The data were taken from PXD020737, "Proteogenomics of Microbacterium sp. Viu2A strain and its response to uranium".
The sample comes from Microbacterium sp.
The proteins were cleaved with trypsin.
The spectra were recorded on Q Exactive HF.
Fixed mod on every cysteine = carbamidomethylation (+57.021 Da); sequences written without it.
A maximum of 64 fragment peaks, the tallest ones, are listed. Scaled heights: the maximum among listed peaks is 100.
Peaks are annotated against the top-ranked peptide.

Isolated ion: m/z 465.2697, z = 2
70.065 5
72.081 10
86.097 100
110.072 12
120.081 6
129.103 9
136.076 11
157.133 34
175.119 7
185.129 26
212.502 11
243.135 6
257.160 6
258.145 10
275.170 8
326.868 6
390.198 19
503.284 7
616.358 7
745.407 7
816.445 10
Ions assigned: 275.170 = y2; 390.198 = y3; 503.284 = y4; 616.358 = y5; 745.407 = y6; 816.445 = y7; 185.129 = b2; 129.103 = y1-H2O; 257.160 = y2-H2O; 258.145 = y2-NH3; 243.135 = y4-H2O++; 157.133 = a2; 86.097 = imm. L/I
Top candidate: IAELIDQK
P(correct): 99%
PTMs: none
Elemental formula: C41H72N10O14
Error: +2.0 ppm
Intensity explained: 79%
Observed mass: 928.525 Da
Order not fixed by the main ion series: Q7-K8